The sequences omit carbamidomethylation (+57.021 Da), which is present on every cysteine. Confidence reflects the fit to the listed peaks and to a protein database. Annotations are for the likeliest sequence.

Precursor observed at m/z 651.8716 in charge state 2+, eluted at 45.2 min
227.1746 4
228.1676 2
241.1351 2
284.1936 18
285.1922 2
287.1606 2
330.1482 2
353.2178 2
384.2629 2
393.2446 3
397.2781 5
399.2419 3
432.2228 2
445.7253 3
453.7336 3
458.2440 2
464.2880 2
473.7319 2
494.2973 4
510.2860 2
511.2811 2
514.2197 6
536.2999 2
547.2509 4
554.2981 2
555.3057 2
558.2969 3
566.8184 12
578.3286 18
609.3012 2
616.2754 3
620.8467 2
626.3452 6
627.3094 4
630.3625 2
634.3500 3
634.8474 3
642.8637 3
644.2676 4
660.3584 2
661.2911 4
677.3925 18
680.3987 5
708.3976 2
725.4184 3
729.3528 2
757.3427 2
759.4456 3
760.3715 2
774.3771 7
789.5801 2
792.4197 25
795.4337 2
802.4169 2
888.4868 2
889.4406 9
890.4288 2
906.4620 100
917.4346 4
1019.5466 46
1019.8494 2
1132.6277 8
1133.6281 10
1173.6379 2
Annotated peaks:
227.1746: int(LL)
228.1676: y(2)-H2O
284.1936: b(3)
393.2446: y(3)
397.2781: b(4)
432.2228: int(VNAF)
453.7336: y(8)++
464.2880: y(4)
494.2973: b(5)-NH3
558.2969: y(10)-NH3++
566.8184: y(10)++
578.3286: y(5)
626.3452: b(6)
642.8637: precursor-H2O++
660.3584: y(6)-NH3
677.3925: y(6)
708.3976: b(7)-NH3
725.4184: b(7)
792.4197: y(7)
889.4406: y(8)-NH3
906.4620: y(8)
1019.5466: y(9)
1132.6277: y(10)
1133.6281: y(10) M+1
ID: GLLINDVNAFVK 99%
Error: -4.4 ppm
Backbone bonds with an ion: 8 of 11
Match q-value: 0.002
Protein: Major capsid protein (14, Q9B0A7)
Observed mass: 1301.729 Da
Stretches of unproven order: G1-L2, F10-K12

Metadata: Sample organism: Mycobacterium phage Bxb1. Sample details: material: purified phage particles; extract: SDS lysate, S-trap tryptic digest. Peptides were produced with trypsin as the protease. Measurements were performed with timsTOF Pro 2 as the instrument.